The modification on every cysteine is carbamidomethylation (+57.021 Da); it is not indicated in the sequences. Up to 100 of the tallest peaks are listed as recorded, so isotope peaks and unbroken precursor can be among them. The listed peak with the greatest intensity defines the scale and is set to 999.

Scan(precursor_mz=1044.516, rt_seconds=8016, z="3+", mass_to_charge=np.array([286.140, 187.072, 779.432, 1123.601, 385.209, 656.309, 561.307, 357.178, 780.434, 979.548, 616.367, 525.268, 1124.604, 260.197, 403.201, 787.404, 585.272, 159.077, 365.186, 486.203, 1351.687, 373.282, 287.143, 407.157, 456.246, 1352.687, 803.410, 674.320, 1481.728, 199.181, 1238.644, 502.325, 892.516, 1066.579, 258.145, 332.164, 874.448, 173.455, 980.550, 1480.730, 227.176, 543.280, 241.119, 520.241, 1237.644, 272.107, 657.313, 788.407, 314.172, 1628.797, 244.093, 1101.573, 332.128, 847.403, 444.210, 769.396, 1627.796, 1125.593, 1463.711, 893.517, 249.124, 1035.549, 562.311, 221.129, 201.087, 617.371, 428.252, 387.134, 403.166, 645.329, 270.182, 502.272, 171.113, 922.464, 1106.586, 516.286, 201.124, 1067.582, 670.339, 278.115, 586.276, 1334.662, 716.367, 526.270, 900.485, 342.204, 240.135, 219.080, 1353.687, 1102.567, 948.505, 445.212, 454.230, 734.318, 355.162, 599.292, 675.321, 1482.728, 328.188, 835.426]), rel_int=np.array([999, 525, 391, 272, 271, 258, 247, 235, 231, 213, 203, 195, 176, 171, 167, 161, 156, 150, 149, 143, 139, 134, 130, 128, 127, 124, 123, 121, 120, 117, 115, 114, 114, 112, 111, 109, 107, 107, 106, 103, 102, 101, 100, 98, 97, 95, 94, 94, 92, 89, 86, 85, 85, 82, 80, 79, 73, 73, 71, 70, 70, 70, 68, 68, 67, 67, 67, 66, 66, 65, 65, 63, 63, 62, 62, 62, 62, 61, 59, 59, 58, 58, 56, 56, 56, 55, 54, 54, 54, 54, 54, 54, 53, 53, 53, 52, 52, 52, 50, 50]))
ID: DAVVASMIIAEMATTFENNGSSIYNEIIK
Assignment confidence: secure
Monoisotopic mass: 3130.5203 Da | Share of listed intensity explained: 75% | Cleavages seen: 21 of 28 | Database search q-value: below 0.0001 | Protein's organism: Fusobacterium nucleatum | Order not shown by the fragments: D1-A2, A10-T15, I28-K29
Identified fragments:
y2	260.197
y3	373.282
y4	502.325
y5	616.367
y6	779.432
y7	892.516
y8	979.548
y9	1066.579
y10	1123.601
y11	1237.644
y12	1351.687
y13	1480.730
y14	1627.796
b2	187.072
b3	286.140
b4	385.209
b5	456.246
b6	543.280
b7	674.320
b8	787.404
b9	900.485
y12-NH3	1334.662
y13-NH3	1463.711
b6-H2O	525.268
b7-H2O	656.309
b8-H2O	769.396
a2	159.077
a3	258.145
a5	428.252
internal AV	171.113
internal AE	201.087
internal SI	201.124
internal SM	219.080
internal TF-CO	221.129
internal EN	244.093
internal TF	249.124
internal AVV	270.182
internal YN	278.115
internal IAE	314.172
internal AEM	332.128
internal SMI	332.164
internal NEI	357.178
internal AEMA	403.166
internal ASMI	403.201
internal YNE	407.157
internal IAEM	445.212
internal IYNE	520.241
b3+i	287.143
b6-H2O+i	526.270
y5+i	617.371
b7-H2O+i	657.313
b7+i	675.321
y6+i	780.434
b8+i	788.407
y7+i	893.517
y8+i	980.550
y9+i	1067.582
y10+i	1124.604
y11+i	1238.644
y12+i	1352.687
y12+2i	1353.687
y13+i	1481.728
y13+2i	1482.728
y14+i	1628.797
Apparently also in the isolation window: LIDEVGAENIAYVCLAVTVNLAGGQPVSMK [z=3] - b2 227.176, b3 342.204, y3 365.186, y5 561.307, y8 803.410, y9 874.448, y11 1101.573

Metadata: The origin of the sample is Fusobacterium nucleatum subsp. nucleatum ATCC 23726. Conditions of this sample: strain: ATCC 23726; material: cells; genome: NZ_CP028109.1. The digestion used trypsin. Fragmentation was carried out by HCD, with Orbitrap Fusion as the instrument.